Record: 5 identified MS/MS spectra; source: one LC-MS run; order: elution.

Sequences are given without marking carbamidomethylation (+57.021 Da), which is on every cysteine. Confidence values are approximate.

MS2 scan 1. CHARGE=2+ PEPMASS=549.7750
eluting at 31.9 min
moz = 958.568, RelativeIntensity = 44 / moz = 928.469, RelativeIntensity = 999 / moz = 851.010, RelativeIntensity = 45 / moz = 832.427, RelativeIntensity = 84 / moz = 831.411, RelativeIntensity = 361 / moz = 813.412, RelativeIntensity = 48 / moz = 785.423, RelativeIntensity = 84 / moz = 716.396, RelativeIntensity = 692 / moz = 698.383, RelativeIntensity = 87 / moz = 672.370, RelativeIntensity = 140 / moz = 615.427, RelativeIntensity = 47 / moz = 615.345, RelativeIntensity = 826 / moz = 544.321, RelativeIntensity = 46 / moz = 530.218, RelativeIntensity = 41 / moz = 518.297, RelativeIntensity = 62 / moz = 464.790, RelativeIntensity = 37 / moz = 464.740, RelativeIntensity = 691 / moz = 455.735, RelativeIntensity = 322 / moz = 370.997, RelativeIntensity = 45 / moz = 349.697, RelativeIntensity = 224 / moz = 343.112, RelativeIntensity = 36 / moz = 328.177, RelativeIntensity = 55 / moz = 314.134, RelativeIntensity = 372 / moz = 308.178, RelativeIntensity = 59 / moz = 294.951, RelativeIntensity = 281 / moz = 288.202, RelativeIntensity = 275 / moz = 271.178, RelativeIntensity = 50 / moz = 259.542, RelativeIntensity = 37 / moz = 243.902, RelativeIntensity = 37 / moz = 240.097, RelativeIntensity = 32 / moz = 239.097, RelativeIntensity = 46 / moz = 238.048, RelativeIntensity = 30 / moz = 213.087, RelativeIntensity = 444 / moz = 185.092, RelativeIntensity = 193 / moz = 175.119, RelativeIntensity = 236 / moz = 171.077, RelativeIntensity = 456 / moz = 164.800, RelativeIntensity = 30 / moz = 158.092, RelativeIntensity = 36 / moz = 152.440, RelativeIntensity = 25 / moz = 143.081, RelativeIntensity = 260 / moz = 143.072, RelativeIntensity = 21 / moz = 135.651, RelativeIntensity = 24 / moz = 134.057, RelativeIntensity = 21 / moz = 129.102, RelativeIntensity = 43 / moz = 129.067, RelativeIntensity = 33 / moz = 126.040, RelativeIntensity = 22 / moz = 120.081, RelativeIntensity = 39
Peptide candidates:
  [+42.0106]-QPDTPTELR, 0.99
Peaks accounted for:
- 143.081: a1
- 158.092: y1-NH3
- 171.077: b1
- 175.119: y1
- 185.092: int PD-CO
- 213.087: int PD
- 271.178: y2-NH3
- 288.202: y2
- 308.178: y5(2+)
- 314.134: int PDT
- 349.697: y6-H2O(2+)
- 455.735: y8-H2O(2+)
- 464.740: y8(2+)
- 518.297: y4
- 615.345: y5
- 698.383: y6-H2O
- 716.396: y6
- 813.412: y7-H2O
- 831.411: y7
- 928.469: y8

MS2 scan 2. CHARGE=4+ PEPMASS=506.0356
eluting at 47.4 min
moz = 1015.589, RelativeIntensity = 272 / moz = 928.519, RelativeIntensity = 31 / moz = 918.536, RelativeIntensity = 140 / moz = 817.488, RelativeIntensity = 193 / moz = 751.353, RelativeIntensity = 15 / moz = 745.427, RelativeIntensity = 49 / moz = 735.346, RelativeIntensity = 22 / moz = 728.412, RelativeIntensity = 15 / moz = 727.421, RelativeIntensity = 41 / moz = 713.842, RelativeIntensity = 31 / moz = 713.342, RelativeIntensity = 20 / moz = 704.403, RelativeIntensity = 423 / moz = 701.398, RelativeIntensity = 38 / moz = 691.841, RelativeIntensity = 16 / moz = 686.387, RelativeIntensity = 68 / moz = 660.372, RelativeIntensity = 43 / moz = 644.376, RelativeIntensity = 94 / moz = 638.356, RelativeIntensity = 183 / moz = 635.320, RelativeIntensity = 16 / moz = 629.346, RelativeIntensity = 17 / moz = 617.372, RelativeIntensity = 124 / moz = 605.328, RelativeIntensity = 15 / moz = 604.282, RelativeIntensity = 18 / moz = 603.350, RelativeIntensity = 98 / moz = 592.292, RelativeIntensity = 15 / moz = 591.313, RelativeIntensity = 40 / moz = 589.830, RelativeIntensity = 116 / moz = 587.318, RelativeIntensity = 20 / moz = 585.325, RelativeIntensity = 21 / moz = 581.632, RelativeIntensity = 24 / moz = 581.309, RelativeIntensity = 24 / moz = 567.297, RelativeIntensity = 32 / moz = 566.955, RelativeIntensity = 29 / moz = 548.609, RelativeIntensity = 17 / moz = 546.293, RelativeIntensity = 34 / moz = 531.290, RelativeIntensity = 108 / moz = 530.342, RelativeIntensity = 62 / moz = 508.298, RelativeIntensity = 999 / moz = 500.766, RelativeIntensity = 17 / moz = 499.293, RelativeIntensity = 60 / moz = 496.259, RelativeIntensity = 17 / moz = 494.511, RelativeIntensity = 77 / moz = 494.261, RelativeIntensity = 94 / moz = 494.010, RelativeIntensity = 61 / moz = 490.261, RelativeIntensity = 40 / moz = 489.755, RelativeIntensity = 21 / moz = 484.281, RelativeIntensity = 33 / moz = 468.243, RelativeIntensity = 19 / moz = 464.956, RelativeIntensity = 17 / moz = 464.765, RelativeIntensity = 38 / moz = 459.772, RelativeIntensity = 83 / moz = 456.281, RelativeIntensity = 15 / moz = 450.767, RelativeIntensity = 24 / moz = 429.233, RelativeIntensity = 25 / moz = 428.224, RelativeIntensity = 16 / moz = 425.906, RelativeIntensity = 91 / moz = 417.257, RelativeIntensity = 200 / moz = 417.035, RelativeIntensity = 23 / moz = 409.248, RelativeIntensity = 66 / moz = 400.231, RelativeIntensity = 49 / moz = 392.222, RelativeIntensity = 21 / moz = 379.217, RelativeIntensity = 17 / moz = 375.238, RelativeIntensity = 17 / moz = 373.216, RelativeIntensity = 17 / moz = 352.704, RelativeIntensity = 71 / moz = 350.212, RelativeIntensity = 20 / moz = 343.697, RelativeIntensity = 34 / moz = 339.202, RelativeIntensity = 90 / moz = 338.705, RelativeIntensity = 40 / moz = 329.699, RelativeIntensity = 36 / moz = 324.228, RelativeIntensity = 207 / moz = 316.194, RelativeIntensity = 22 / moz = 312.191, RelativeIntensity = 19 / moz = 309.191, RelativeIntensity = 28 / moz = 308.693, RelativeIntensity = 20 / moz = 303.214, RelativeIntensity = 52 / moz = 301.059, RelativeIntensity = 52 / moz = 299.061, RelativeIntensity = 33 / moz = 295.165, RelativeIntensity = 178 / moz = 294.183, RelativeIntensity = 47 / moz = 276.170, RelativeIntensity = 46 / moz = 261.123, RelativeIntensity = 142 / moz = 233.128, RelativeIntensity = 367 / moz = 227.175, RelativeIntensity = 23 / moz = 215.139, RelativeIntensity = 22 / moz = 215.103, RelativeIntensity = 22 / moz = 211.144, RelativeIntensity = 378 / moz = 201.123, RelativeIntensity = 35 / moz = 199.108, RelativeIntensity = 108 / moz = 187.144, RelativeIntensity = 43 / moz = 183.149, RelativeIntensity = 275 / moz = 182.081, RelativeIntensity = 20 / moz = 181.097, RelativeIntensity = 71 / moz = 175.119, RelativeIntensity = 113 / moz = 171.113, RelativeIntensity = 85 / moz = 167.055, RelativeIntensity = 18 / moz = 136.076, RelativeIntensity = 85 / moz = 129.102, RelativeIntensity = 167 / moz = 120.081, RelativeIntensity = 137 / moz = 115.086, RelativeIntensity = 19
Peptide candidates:
  [+42.0106]-FKVDLTPYPTISSINKR, 0.90
Peaks accounted for:
- 120.081: Imm-F
- 136.076: Imm-Y
- 171.113: int TP-CO
- 175.119: y1
- 181.097: int TP-H2O
- 187.144: int LT-CO
- 199.108: int TP
- 201.123: int IS
- 215.103: int VD
- 215.139: int LT
- 233.128: int PY-CO
- 261.123: int PY
- 294.183: int LTP-H2O
- 303.214: y2
- 309.191: y5(2+)
- 312.191: int LTP
- 339.202: y9(3+)
- 343.697: y6-H2O(2+)
- 352.704: y6(2+)
- 409.248: y7(2+)
- 425.906: y11(3+)
- 429.233: int VDLT
- 450.767: y8-H2O(2+)
- 456.281: int KVDL
- 459.772: y8(2+)
- 499.293: y9-H2O(2+)
- 508.298: y9(2+)
- 530.342: y4
- 589.830: y10(2+)
- 617.372: y5
- 629.346: y11-H2O(2+)
- 638.356: y11(2+)
- 686.387: y6-H2O
- 704.403: y6
- 745.427: y13(2+)
- 817.488: y7
- 918.536: y8
- 1015.589: y9

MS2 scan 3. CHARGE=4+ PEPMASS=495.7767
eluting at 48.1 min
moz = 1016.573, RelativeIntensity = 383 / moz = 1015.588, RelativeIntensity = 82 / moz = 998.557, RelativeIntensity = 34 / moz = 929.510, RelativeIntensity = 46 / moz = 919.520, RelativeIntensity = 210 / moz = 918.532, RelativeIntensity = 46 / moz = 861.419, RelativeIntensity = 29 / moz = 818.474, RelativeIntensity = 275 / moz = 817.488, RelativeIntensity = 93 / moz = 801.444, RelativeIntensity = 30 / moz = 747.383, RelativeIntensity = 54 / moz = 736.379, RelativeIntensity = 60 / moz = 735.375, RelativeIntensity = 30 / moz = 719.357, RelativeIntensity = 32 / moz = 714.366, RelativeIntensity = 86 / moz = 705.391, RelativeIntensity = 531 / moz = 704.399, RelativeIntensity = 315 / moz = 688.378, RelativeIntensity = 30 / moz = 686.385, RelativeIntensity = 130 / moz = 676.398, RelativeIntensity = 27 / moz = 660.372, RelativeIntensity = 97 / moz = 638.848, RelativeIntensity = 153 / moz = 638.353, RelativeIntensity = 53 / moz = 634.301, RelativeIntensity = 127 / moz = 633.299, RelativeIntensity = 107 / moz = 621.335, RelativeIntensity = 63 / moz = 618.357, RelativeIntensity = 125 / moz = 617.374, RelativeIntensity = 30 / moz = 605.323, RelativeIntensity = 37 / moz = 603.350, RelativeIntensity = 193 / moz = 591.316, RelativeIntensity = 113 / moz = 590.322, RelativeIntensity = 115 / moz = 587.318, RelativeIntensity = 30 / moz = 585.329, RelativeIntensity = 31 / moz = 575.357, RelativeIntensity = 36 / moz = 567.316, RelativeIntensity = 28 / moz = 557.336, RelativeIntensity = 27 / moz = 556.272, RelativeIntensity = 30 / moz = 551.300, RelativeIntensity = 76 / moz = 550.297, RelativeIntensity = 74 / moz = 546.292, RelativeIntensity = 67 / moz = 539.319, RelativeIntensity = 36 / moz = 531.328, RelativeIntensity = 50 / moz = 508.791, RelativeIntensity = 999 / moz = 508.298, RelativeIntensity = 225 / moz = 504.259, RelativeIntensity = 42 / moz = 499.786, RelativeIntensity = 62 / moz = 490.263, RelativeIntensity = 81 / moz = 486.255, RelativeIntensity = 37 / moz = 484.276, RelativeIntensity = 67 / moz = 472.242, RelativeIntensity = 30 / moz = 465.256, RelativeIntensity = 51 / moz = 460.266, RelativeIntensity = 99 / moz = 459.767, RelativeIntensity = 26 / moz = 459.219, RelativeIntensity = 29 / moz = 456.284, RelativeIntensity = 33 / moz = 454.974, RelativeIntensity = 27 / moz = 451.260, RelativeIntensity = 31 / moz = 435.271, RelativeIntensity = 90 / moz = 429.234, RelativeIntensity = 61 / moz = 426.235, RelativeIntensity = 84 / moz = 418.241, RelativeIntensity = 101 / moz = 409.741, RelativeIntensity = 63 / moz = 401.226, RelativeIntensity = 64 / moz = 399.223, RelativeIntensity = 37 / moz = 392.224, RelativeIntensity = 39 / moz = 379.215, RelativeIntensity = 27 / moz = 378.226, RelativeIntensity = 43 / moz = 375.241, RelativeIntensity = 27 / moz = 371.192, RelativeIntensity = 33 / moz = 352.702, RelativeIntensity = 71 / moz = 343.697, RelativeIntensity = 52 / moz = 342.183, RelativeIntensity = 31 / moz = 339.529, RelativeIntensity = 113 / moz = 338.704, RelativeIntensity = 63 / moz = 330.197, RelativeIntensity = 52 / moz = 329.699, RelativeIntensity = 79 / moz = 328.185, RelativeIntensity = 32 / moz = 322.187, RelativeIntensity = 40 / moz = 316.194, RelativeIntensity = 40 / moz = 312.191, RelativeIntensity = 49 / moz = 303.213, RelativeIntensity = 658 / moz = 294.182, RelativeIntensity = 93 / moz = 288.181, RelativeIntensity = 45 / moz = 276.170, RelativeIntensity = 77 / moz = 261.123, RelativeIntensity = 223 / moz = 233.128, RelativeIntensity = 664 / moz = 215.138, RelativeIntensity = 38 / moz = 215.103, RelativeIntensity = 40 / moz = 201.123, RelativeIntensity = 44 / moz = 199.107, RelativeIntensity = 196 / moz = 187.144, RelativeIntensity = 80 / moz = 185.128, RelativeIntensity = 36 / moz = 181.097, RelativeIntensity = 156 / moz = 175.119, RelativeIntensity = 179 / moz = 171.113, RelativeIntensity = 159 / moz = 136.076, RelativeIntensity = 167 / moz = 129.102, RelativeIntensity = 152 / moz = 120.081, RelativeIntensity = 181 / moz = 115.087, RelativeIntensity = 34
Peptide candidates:
  FKVDLTPYPTISSIN[+0.9840]KR, 0.99
Peaks accounted for:
- 120.081: Imm-F
- 136.076: Imm-Y
- 171.113: int TP-CO
- 175.119: y1
- 181.097: int TP-H2O
- 187.144: int LT-CO
- 199.107: int TP
- 201.123: int IS
- 215.103: int VD
- 215.138: int LT
- 233.128: int PY-CO
- 261.123: int PY
- 276.170: b2
- 294.182: int LTP-H2O
- 303.213: y2
- 312.191: int LTP
- 328.185: int VDL
- 339.529: y9(3+)
- 343.697: b6-H2O(2+)
- 352.702: b6(2+)
- 375.241: b3
- 392.224: b7-H2O(2+)
- 399.223: int PTIS
- 401.226: b7(2+)
- 409.741: y7(2+)
- 418.241: y3
- 426.235: y11(3+)
- 429.234: int VDLT
- 451.260: y8-H2O(2+)
- 456.284: int KVDL
- 460.266: y8(2+)
- 486.255: int PTISS
- 490.263: b4
- 499.786: y9-H2O(2+)
- 508.791: y9(2+)
- 531.328: y4
- 575.357: a5
- 590.322: y10(2+)
- 603.350: b5
- 618.357: y5
- 638.353: b11(2+)
- 638.848: y11(2+)
- 676.398: a6
- 686.385: b6-H2O
- 704.399: b6
- 705.391: y6
- 801.444: b7
- 818.474: y7
- 919.520: y8
- 998.557: y9-H2O
- 1016.573: y9

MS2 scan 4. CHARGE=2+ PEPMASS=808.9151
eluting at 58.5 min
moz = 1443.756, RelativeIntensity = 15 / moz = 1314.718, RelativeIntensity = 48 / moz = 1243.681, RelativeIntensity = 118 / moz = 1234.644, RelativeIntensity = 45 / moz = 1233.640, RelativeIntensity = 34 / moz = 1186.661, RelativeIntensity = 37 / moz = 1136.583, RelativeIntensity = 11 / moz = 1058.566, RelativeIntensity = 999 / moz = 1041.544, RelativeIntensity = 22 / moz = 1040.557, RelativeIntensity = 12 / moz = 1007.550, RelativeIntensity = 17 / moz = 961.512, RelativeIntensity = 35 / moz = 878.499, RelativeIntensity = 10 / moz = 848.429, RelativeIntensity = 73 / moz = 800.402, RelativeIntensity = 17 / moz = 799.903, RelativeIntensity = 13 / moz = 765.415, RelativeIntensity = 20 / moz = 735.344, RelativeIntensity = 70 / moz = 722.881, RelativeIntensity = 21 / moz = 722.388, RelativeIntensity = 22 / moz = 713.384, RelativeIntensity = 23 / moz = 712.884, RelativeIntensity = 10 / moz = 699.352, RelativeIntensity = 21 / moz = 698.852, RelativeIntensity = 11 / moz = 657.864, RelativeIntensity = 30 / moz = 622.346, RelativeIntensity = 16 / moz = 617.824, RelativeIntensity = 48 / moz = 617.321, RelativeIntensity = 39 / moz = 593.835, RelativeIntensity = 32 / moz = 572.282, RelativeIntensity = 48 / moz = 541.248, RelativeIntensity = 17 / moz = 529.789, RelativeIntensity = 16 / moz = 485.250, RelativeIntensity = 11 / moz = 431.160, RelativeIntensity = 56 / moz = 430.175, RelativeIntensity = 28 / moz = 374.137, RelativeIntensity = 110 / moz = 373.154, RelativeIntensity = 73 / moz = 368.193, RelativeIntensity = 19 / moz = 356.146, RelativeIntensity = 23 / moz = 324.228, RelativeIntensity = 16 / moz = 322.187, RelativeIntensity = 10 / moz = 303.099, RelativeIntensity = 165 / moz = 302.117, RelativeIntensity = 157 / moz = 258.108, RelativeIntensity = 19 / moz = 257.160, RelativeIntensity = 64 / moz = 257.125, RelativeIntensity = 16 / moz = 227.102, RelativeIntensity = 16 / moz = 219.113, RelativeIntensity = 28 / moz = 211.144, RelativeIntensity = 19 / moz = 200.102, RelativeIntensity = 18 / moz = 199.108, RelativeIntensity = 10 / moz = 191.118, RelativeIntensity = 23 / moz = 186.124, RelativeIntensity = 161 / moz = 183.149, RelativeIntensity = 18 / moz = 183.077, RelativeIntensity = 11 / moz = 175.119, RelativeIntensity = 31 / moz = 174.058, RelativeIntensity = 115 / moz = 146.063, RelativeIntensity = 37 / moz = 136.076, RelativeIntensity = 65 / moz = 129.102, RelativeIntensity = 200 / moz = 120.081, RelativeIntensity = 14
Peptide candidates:
  [+43.0058]-MQAGKPILYSYFR, 0.99
Peaks accounted for:
- 120.081: Imm-F
- 136.076: Imm-Y
- 175.119: y1
- 183.149: int PI-CO
- 186.124: int GK
- 200.102: int QA
- 211.144: int PI
- 257.125: int QAG
- 257.160: int AGK
- 322.187: y2
- 324.228: int PIL
- 485.250: y3
- 529.789: y8(2+)
- 572.282: y4
- 593.835: y9(2+)
- 622.346: y10(2+)
- 657.864: y11(2+)
- 712.884: y12-H2O(2+)
- 713.384: y12-NH3(2+)
- 735.344: y5
- 799.903: parent-H2O(2+)
- 800.402: parent-NH3(2+)
- 848.429: y6
- 961.512: y7
- 1040.557: y8-H2O
- 1041.544: y8-NH3
- 1058.566: y8
- 1186.661: y9
- 1243.681: y10
- 1314.718: y11

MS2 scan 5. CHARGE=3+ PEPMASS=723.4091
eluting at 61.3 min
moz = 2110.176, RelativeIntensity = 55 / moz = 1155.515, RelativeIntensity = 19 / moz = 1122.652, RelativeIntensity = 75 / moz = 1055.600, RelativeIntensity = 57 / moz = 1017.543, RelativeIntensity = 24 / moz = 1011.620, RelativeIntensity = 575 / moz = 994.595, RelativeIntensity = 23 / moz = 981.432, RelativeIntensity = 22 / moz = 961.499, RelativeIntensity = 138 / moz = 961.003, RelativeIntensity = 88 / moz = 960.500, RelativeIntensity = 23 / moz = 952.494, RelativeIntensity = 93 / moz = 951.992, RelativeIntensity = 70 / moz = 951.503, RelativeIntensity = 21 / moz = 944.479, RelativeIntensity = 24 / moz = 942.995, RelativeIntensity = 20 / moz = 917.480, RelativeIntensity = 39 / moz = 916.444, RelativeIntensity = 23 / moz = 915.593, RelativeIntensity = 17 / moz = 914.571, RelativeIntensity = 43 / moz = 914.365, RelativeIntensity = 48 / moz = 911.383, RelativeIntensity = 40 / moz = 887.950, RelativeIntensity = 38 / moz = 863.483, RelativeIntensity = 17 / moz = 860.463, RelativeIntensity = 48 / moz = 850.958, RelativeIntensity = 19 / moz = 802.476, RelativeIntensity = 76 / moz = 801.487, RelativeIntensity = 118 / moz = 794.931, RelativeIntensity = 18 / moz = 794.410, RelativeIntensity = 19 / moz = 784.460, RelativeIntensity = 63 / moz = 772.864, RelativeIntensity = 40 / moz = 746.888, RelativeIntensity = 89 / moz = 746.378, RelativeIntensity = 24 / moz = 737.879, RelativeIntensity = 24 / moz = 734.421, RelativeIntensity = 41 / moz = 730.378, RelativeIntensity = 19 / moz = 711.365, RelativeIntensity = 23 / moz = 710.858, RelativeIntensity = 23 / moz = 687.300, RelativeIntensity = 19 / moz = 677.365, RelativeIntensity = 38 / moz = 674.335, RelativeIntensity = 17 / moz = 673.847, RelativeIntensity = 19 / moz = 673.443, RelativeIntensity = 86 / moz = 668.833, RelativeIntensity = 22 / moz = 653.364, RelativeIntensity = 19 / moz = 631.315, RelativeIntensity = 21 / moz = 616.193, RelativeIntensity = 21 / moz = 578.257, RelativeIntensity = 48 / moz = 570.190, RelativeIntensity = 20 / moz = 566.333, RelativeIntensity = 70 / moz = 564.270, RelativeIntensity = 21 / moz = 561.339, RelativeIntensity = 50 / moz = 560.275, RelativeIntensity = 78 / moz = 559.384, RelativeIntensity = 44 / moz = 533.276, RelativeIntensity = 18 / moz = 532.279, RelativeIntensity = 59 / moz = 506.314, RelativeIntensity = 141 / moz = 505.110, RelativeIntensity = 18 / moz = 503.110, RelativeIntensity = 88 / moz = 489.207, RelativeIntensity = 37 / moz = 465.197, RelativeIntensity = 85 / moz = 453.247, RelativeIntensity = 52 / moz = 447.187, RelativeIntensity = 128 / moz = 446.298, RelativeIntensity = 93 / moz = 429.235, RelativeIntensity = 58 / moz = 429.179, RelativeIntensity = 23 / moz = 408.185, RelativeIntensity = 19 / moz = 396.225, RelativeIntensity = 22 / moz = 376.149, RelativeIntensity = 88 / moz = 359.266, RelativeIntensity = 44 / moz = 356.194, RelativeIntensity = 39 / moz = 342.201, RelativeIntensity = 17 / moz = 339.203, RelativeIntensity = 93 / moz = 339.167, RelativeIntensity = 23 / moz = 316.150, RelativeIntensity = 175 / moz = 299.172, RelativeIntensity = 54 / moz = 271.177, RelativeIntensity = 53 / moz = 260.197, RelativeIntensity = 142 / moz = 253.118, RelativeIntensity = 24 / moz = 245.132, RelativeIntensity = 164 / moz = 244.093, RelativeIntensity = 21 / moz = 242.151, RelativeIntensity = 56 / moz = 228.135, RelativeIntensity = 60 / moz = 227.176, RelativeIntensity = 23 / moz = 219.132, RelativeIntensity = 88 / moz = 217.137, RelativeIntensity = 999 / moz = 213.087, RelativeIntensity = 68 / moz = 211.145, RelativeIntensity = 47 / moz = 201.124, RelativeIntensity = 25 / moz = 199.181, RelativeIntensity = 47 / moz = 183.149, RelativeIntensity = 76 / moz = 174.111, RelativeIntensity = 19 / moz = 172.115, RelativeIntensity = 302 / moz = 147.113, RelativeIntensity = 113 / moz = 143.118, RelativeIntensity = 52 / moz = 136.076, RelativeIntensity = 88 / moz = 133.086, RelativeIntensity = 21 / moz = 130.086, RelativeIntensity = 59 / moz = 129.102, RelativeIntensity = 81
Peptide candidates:
  [+42.0106]-M[+15.9949]ISDLIAGGIQPLQNLSVLK, 0.90
Peaks accounted for:
- 129.102: y1-H2O
- 130.086: y1-NH3
- 147.113: y1
- 228.135: int GGI
- 242.151: int IAG
- 260.197: y2
- 299.172: int GIQ
- 316.150: int ISD
- 339.203: int IQP
- 342.201: int DLI
- 356.194: int LQN
- 359.266: y3
- 396.225: int GIQP
- 429.235: int ISDL
- 446.298: y4
- 453.247: int PLQN
- 506.314: y9(2+)
- 559.384: y5
- 561.339: y10-H2O(2+)
- 566.333: int PLQNL
- 653.364: int PLQNLS
- 784.460: y7-NH3
- 801.487: y7
- 914.571: y8
- 916.444: b9
- 994.595: y9-NH3
- 1011.620: y9
- 1122.652: y10-NH3

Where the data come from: Source organism: Homo sapiens. Enzymatic digestion was performed using trypsin. Fragmentation by HCD.